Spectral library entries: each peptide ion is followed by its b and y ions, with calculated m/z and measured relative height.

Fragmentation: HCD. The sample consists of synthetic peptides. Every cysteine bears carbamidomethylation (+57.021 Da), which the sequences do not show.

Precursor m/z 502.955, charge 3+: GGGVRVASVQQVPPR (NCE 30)
175.1190 16 y1
185.1159 17 y3++
272.1717 9 y2
342.6930 3 b8++
369.2245 100 y3
392.2272 2 b9++
427.2412 3 b5
456.2565 8 b10++
468.2929 33 y4
520.2858 7 b11++
526.3096 2 b6
569.8200 5 b12++
596.3515 46 y5
597.3467 21 b7
684.3787 35 b8
724.4100 16 y6
725.4178 5 y14++
783.4471 47 b9
911.5057 21 b10
1039.5643 7 b11
1138.6327 1 b12

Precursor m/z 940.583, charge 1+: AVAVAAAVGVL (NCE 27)
171.1128 2 b2
242.1499 8 b3
341.2183 10 b4
387.2602 2 y4
412.2554 21 b5
458.2973 2 y5
483.2926 58 b6
529.3344 2 y6
554.3297 100 b7
600.3715 1 y7
653.3981 34 b8
710.4196 56 b9
809.4880 11 b10

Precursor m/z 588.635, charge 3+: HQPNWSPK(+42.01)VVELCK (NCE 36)
147.1128 34 y1
266.1248 100 b2
307.1435 52 y2
420.2275 29 y3
477.2205 36 b4
507.7863 42 y8++
549.2701 26 y4
648.3385 57 y5
663.2997 26 b5
747.4069 41 y6
750.3318 7 b6
917.5125 21 y7
1014.5652 49 y8

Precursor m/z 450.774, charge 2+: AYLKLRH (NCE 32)
156.0768 43 y1
235.1077 55 b2
277.1821 11 y4++
312.1779 12 y2
333.7241 40 y5++
348.1918 4 b3
373.2396 4 b6++
415.2558 29 y6++
425.2619 60 y3
553.3569 99 y4
666.4410 100 y5
745.4719 11 b6
829.5043 6 y6